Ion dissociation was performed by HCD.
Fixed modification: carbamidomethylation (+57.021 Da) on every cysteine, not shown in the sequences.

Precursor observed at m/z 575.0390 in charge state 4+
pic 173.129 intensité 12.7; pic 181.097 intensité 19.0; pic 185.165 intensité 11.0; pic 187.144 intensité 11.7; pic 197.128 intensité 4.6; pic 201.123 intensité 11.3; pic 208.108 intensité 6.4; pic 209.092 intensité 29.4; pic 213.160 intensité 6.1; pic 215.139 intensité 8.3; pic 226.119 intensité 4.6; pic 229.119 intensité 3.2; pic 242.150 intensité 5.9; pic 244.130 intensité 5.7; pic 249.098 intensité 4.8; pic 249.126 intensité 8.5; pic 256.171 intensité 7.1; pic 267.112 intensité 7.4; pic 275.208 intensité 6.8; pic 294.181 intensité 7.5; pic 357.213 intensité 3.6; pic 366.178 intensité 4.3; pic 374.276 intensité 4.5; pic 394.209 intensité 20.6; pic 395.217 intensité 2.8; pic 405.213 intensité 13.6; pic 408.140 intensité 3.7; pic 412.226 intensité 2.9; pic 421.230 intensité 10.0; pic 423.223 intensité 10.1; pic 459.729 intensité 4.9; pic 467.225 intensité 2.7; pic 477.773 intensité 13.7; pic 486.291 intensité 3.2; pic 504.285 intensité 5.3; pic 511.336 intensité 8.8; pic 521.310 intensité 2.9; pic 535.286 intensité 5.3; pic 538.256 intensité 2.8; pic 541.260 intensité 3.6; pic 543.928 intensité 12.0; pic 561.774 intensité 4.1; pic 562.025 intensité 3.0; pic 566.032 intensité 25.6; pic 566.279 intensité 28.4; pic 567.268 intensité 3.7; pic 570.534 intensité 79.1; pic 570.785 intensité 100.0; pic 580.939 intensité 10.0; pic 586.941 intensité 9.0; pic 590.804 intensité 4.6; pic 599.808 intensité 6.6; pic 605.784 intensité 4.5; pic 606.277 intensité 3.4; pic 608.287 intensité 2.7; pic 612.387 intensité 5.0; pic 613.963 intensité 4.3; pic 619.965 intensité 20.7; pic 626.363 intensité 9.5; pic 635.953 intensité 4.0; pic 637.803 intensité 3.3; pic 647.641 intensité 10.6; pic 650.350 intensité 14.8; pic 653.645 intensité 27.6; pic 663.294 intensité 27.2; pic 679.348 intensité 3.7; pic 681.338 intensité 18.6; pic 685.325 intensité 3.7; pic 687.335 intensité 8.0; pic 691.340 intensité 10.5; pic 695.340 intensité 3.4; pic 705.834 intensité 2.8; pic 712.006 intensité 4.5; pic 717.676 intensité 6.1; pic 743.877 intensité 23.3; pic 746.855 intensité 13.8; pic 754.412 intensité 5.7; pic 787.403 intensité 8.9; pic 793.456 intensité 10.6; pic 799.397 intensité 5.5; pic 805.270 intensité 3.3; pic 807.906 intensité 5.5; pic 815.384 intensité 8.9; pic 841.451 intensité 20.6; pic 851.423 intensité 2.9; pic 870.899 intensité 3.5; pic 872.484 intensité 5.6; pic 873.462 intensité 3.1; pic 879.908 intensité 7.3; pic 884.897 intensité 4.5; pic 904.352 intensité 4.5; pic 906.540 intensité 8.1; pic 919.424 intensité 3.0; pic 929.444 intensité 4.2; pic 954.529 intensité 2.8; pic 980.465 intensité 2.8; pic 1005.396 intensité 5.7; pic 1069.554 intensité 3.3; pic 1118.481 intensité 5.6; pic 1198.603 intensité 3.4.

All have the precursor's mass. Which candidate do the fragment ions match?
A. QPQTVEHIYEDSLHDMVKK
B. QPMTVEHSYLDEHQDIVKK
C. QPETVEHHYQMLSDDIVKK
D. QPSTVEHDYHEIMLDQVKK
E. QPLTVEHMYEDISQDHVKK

It's E: QPLTVEHMYEDISQDHVKK. Matched b and y ions stand at 6 for A, 5 for B, 5 for C, 5 for D and 26 for E.

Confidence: almost certain
Fragment matches: 173.129 (int(TV-CO)) | 187.144 (int(LT-CO)) | 197.128 (int(LT-H2O)) | 201.123 (int(TV)) | 208.108 (b2-H2O+) | 209.092 (b2-NH3+) | 215.139 (int(LT)) | 226.119 (b2+) | 229.119 (int(VE)) | 256.171 (y4++) | 275.208 (y2+) | 366.178 (int(VEH)) | 374.276 (y3+) | 394.209 (b7-H2O++) | 408.140 (int(YED)) | 412.226 (y7-H2O++) | 421.230 (y7++) | 423.223 (b4-NH3+) | 459.729 (b8-H2O++) | 467.225 (int(TVEH)) | 477.773 (y8++) | 511.336 (y4+) | 521.310 (b5-H2O+) | 535.286 (y9++) | 541.260 (b9-H2O++) | 543.928 (y13+++) | 570.534 (precursor-H2O++++) | 570.785 (precursor-NH3++++) | 586.941 (y14+++) | 590.804 (y10-H2O++) | 599.808 (y10++) | 605.784 (b10-H2O++) | 606.277 (b10-NH3++) | 619.965 (y15+++) | 626.363 (y5+) | 650.350 (b6-H2O+) | 653.645 (y16+++) | 663.294 (b11-H2O++) | 681.338 (y11++) | 691.340 (y17+++) | 717.676 (b18+++) | 746.855 (y12++) | 754.412 (y6+) | 787.403 (b7-H2O+) | 815.384 (y13++) | 841.451 (y7+) | 870.899 (y14-H2O++) | 879.908 (y14++) | 884.897 (b15-H2O++) | 919.424 (b8-NH3+) | 929.444 (y15++) | 954.529 (y8+) | 1069.554 (y9+) | 1198.603 (y10+)